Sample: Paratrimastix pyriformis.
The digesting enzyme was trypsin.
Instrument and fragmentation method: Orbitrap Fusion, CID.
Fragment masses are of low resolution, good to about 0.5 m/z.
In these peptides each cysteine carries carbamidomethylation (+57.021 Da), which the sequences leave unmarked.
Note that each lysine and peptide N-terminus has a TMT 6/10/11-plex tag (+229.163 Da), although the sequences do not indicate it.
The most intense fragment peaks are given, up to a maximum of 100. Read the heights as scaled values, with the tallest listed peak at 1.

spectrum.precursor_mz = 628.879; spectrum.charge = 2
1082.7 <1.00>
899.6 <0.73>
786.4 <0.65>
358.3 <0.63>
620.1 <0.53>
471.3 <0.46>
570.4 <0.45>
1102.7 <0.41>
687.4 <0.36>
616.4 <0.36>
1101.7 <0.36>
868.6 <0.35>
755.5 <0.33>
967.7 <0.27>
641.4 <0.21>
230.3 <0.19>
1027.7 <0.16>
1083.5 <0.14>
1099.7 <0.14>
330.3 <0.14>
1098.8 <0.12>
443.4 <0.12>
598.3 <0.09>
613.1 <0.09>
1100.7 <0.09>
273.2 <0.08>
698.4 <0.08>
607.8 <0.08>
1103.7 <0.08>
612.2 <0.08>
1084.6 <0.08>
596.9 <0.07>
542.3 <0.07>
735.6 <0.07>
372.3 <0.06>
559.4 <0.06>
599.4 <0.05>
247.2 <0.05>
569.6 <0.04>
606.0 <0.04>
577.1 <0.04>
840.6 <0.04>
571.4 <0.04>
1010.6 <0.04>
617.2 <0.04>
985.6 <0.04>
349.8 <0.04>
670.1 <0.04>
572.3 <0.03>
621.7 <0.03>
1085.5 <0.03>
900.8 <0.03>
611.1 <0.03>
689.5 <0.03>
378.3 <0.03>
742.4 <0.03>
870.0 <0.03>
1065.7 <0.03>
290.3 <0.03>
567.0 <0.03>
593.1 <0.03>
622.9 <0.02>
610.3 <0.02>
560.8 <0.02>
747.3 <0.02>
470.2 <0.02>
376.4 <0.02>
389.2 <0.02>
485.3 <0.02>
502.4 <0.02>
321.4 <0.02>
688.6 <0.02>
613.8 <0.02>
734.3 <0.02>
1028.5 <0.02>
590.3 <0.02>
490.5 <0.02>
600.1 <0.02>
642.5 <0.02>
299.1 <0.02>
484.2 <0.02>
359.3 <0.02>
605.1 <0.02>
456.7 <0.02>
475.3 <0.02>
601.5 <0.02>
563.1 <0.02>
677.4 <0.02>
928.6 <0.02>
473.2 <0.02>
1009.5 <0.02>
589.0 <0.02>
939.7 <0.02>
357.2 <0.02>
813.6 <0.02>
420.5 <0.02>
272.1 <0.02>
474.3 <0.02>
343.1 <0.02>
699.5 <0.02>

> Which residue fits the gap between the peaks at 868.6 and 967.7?
Peak-to-peak difference 99.1; matches valine (V), residue mass 99.1.

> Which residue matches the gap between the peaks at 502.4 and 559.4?
Here the gap is 57.0, a match for glycine (G) with its residue mass of 57.0.

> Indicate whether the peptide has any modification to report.
Negative.

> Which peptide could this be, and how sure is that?
1. QIVAGGLVDR (prob. 99%)

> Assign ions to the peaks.
1082.7 is b9, 899.6 is y9, 786.4 is y8, 358.3 is b1, 620.1 is precursor-18(2+), 471.3 is b2, 570.4 is b3, 687.4 is y7, 616.4 is y6, 868.6 is b7, 755.5 is b6, 967.7 is b8, 641.4 is b4, 1083.5 is b9 M+1, 330.3 is a1, 443.4 is a2, 598.3 is y6-18, 273.2 is y2-17, 698.4 is b5, 372.3 is y3-17, 559.4 is y5, 840.6 is a7, 571.4 is b3 M+1, 617.2 is y6 M+1, 1065.7 is b9-17, 290.3 is y2, 389.2 is y3, 485.3 is y4-17, 502.4 is y4, 642.5 is b4 M+1, 359.3 is b1 M+1, 699.5 is b5 M+1

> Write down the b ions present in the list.
b1, b2, b3, b4, b5, b6, b7, b8 and b9.

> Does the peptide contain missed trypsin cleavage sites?
Missed sites: 0.